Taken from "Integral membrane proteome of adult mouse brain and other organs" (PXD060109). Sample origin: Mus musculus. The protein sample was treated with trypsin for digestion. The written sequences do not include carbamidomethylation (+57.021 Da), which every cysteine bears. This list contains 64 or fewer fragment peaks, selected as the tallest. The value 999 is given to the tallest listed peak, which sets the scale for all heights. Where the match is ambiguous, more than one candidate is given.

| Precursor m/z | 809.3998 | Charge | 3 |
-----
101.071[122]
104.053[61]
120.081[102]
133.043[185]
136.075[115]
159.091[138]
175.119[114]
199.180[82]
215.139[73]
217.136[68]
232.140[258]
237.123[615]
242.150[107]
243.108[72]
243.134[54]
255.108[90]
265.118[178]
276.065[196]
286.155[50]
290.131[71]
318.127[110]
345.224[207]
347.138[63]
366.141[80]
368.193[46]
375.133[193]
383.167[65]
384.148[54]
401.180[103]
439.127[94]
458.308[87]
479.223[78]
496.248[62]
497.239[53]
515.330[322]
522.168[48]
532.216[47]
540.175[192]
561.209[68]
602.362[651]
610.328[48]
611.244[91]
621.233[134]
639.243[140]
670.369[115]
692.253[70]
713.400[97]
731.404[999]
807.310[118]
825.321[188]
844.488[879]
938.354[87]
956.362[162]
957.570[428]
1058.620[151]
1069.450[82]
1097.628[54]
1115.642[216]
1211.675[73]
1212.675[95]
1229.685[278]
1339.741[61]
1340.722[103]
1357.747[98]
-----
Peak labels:
175.119 y1 +R
232.140 y2 +G
345.224 y3 +I
458.308 y4 +I
515.330 y5 +G
602.362 y6 +S
731.404 y7 +E
844.488 y8 +I
957.570 y9 +L
1058.620 y10 +T
1115.642 y11 +G
1229.685 y12 +N
1357.747 y13 +Q
265.118 b2 +TY
540.175 b4 +CD
639.243 b5 +V
825.321 b6 +W
956.362 b7 +M
1069.450 b8 +I
713.400 y7-H2O
1097.628 y11-H2O
1211.675 y12-H2O
1339.741 y13-H2O
1340.722 y13-NH3
670.369 y13-H2O²⁺
522.168 b4-H2O
621.233 b5-H2O
807.310 b6-H2O
938.354 b7-H2O
237.123 a2
215.139 internal TL
242.150 internal IQ
243.108 internal QN
243.134 internal IE
276.065 internal CD
286.155 internal VW
290.131 internal WM-CO
318.127 internal WM
375.133 internal CDV
401.180 internal DVW
439.127 internal YCD
561.209 internal CDVW
101.071 Q immonium
104.053 M immonium
133.043 C(cam) immonium
136.075 Y immonium
159.091 W immonium
1212.675 y12-H2O M+1
Putative IDs:
1. TYCDVWMIQNGTLIESGIIGR - very strong
Modifications: only the fixed ones
Molecular formula: C106H168N28O33S2
Monoisotopic mass: 2425.1770 Da
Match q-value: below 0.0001
Observed mass: 2425.178 Da
Residues the ladder does not order: T1-Y2, C3-D4